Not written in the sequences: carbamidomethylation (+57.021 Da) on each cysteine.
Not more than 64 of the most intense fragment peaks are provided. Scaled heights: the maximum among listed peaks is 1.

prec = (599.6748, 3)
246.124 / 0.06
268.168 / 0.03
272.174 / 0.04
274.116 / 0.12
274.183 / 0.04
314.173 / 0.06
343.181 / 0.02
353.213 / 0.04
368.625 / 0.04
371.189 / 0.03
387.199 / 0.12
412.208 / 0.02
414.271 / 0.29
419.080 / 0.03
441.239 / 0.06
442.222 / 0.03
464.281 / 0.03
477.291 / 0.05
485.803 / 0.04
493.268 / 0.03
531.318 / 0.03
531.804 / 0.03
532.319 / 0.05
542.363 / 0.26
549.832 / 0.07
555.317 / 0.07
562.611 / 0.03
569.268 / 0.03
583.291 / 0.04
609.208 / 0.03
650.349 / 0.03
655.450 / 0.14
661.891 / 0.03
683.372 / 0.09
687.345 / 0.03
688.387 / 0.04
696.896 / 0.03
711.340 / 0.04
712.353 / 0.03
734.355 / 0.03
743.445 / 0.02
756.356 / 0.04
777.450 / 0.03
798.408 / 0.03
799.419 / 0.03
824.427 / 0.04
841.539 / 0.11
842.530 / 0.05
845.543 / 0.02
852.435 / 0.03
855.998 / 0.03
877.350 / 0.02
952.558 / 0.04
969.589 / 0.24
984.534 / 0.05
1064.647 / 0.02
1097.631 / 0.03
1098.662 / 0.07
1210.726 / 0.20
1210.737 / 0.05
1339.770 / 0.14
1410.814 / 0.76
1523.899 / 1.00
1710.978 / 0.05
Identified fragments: 246.124 (a2) | 274.116 (b2) | 314.173 (internal LAE) | 371.189 (internal ELQ) | 387.199 (b3) | 414.271 (y4) | 542.363 (y5) | 569.268 (b5-H2O) | 655.450 (y6) | 683.372 (b11-H2O 2+) | 696.896 (y12-H2O 2+) | 841.539 (y7) | 952.558 (y8-NH3) | 969.589 (y8) | 1097.631 (y9) | 1210.726 (y10) | 1339.770 (y11) | 1410.814 (y12) | 1523.899 (y13)
ID: SWLAELQQWLKPGLK [99%]
Elemental formula: C86H133N21O21 | Calculated monoisotopic mass: 1795.9985 Da | Error: +2.3 ppm | Intensity explained: 69% | Bonds covered: 10 of 14 | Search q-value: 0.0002 | Protein match: Monocyte differentiation antigen CD14 (CD14, P08571) | Location: 159-173 | Organism: Homo sapiens | Residues whose order the peaks leave open: S1-W2, P12-K15

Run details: The sample material stems from Homo sapiens. The digest was prepared with trypsin. Instrument | timsTOF Pro. Note that fragments of known charge are reported as if singly charged.